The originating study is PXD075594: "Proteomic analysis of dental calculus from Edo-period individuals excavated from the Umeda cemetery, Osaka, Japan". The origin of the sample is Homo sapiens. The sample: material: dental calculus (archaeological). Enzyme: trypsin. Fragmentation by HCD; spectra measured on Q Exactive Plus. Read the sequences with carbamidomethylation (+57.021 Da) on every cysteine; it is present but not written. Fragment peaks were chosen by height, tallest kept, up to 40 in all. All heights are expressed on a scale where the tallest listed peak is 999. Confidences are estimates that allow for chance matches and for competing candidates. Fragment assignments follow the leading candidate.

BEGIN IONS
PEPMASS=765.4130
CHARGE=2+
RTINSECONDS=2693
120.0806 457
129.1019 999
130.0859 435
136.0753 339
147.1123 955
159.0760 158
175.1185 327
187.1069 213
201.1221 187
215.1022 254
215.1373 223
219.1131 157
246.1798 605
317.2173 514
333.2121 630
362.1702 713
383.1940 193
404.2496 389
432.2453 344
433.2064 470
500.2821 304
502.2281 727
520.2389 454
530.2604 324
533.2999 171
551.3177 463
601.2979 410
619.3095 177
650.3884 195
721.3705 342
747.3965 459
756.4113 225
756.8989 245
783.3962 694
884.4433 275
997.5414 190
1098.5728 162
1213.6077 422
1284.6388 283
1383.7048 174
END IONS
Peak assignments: {"129.1019": "y1-H2O", "147.1123": "y1", "783.3962": "b7", "246.1798": "y2", "317.2173": "y3", "130.0859": "y1-NH3", "1213.6077": "b11", "432.2453": "y4", "500.2821": "b4", "1284.6388": "b12", "884.4433": "b8", "756.8989": "p-NH3++", "756.4113": "p-H2O++", "215.1373": "int. LT", "383.1940": "b7-H2O++", "997.5414": "b9", "1383.7048": "b13", "1098.5728": "b10"}
Best hit: RLTEPADTITDAVK
Confidence: 0.99
Modifications: none
Molecular formula: C65H112N18O24
Explained intensity: 47%
Cleavages seen: 8 of 13
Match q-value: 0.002
Protein: Kallikrein-1 (KLK1, P06870)
Cleavage: one end was not made by the enzyme